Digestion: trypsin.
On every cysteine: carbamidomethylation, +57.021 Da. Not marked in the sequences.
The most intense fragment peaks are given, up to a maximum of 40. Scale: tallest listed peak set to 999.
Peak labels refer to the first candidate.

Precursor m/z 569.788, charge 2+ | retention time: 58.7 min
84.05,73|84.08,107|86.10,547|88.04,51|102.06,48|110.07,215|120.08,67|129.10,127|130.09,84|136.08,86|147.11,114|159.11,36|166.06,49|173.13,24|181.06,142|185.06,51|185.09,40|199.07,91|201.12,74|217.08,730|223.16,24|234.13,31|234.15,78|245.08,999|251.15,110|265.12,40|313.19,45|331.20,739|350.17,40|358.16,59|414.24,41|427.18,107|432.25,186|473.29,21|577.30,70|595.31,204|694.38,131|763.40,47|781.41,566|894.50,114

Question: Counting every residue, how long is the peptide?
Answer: 10 residues.

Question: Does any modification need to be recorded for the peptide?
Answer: No, there is none to report.

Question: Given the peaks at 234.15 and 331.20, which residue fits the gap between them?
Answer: gap=97.05; residue=proline (P); residue mass=97.05

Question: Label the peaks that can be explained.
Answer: {"y1": 147.11, "y2": 234.15, "y3": 331.20, "y4": 432.25, "y5": 595.31, "y6": 694.38, "y7": 781.41, "y8": 894.50, "b2": 245.08, "b3": 358.16, "y1-H2O": 129.10, "y1-NH3": 130.09, "y3-H2O": 313.19, "y4-H2O": 414.24, "y5-H2O": 577.30, "y7-H2O": 763.40, "b4-H2O": 427.18, "a1": 88.04, "a2": 217.08, "int(IS-CO)": 173.13, "int(PS)": 185.09, "int(IS)": 201.12, "int(YT)": 265.12, "int(SVY)": 350.17, "E-H2O immonium": 84.05, "K-NH3 immonium": 84.08, "L/I immonium": 86.10, "E immonium": 102.06, "Y immonium": 136.08}

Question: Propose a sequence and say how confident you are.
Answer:
1) DEISVYTPSK [0.99]

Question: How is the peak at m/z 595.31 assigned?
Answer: The peak at m/z 595.31 is y5: the last 5 residues (YTPSK), charge 1+.

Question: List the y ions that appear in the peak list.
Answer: y1, y2, y3, y4, y5, y6, y7 and y8.